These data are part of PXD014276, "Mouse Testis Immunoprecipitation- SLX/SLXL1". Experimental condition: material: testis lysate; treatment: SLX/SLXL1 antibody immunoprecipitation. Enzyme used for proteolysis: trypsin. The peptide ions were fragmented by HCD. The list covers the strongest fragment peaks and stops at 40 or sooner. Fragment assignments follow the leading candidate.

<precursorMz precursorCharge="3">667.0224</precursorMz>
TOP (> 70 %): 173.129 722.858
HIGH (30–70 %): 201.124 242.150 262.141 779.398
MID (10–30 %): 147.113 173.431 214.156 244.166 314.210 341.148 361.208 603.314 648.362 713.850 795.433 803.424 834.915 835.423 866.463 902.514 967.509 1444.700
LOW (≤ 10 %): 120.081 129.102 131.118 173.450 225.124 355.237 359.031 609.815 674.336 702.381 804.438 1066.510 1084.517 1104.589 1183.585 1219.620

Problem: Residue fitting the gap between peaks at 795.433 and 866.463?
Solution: Gap of 71.030 observed, consistent with residue mass 71.037 for alanine (A).

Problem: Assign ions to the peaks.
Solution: 120.081 = F immonium, 129.102 = y1-H2O, 147.113 = y1, 173.129 = a2, 201.124 = b2, 214.156 = int. LQ-CO, 242.150 = int. LQ, 262.141 = y2, 314.210 = b3, 341.148 = int. PEN, 355.237 = int. LLQ, 361.208 = y3, 609.815 = y11²⁺, 648.362 = y6, 674.336 = y12²⁺, 713.850 = y13-H2O²⁺, 722.858 = y13²⁺, 779.398 = y14²⁺, 795.433 = y7, 834.915 = y15-NH3²⁺, 835.423 = y15-NH3²⁺+i, 866.463 = y8, 967.509 = y9, 1104.589 = y10, 1444.700 = y13

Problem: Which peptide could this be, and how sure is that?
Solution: SLLQLPENHTAFSSLVDK 99%

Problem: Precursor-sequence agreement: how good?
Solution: Error in ppm: +1.6 (calculated m/z 667.0213).